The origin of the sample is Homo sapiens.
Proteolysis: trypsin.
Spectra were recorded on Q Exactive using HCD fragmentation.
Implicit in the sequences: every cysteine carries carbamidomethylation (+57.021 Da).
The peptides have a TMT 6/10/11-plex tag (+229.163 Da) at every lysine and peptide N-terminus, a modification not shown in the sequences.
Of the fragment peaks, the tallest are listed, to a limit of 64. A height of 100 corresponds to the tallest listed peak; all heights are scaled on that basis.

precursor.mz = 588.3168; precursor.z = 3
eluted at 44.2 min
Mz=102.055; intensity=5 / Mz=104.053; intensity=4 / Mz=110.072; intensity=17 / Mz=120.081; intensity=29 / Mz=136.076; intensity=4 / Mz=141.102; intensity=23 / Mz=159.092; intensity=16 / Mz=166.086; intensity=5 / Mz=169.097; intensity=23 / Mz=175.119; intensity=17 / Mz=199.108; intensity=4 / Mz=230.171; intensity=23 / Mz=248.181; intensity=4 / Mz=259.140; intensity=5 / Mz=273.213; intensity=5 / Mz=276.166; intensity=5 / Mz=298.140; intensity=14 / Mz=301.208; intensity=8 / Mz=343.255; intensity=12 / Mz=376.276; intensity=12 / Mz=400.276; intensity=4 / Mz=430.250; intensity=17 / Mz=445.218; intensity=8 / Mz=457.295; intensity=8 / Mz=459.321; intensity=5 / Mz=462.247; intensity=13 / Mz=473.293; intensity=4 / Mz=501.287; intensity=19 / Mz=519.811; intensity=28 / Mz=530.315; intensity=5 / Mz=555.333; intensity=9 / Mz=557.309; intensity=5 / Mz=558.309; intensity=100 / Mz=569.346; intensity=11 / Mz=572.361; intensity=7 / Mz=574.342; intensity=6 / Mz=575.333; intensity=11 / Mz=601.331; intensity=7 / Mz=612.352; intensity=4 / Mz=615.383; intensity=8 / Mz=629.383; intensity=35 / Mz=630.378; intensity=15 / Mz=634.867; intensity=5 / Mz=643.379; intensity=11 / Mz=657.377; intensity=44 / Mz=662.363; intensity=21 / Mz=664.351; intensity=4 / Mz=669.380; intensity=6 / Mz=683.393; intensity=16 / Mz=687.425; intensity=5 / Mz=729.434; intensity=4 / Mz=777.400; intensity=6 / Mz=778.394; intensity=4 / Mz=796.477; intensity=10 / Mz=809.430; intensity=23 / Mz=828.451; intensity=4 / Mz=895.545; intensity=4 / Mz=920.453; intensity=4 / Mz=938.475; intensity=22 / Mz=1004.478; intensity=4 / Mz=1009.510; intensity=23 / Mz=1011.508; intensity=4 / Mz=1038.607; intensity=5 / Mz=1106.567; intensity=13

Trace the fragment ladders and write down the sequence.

With m/z 588.3168 and charge 3+, the precursor has a neutral mass of 1761.929 Da.

y ions, from the C-terminus, starting at water plus a proton (19.018):
y1 175.119: +156.101 = R
y2 276.166: +101.047 = T
y3 462.247: +186.081 = W
y4 575.333: +113.086 = L/I
y5 662.363: +87.030 = S
y6 809.430: +147.067 = F
y7 938.475: +129.045 = E
y8 1009.510: +71.035 = A
y9 1106.567: +97.057 = P
How far from the last y ion to MH+? 656.37 = a gap, not read here

b series (read from the N-terminus; start 1.007, a proton):
b1 301.208: +300.201 = A with the terminal +229.16
b2 430.250: +129.042 = E
b3 501.287: +71.037 = A
b4 558.309: +57.022 = G
b5 657.377: +99.068 = V

Match: AEAGVPAEFSIWTR, calculated mass 1761.925 Da. Caveat: nothing in these steps tells L from I.

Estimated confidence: 99%
Assignments: y1 = 175.12; y2 = 276.17; y3 = 462.25; y4 = 575.33; y5 = 662.36; y6 = 809.43; y7 = 938.48; y8 = 1009.51; y9 = 1106.57; b1 = 301.21; b2 = 430.25; b3 = 501.29; b4 = 558.31; b5 = 657.38; y2-NH3 = 259.14; y3-NH3 = 445.22; a1 = 273.21; a3 = 473.29; a4 = 530.32; a5 = 629.38; internal-PA-CO = 141.10; internal-PA = 169.10; internal-PAE = 298.14; immonium E = 102.06; immonium F = 120.08; immonium W = 159.09; whole tag = 230.17